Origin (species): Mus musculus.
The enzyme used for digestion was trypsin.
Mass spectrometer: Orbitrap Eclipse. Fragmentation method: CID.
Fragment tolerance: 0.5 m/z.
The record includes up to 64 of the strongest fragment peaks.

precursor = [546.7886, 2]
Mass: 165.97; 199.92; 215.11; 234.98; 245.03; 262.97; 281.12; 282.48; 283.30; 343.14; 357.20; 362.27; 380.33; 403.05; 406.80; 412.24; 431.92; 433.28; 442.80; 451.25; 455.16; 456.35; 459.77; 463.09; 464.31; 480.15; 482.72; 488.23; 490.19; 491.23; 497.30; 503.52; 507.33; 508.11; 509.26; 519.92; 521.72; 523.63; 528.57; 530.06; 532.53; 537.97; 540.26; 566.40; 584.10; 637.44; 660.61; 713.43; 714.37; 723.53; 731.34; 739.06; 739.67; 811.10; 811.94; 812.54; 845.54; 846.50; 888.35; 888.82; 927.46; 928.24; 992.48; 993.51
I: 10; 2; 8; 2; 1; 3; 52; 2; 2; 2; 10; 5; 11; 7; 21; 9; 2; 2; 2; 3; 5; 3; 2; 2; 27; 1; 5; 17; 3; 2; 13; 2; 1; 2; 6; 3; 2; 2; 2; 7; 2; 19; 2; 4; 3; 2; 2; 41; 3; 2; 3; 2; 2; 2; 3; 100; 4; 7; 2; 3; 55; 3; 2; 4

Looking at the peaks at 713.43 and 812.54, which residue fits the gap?
The spacing comes out at 99.11. That corresponds to valine (V), residue mass 99.07.

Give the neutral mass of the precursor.
1091.563 Da. Working: subtract the proton mass 1.00728 from the m/z, then multiply by 2.

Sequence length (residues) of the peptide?
It contains 7 residues.

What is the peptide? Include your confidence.
[TMTpro]-GFGFVDF
Confidence: confident
Runners-up: n/a

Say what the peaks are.
b5 at 812.54; b6 at 927.46; y2 at 281.12; b4 at 713.43; precursor-H2O 2+ at 537.97; y3 at 380.33; y1 at 165.97; y6 at 731.34; b4 13C at 714.37

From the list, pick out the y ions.
y1, y2, y3 and y6.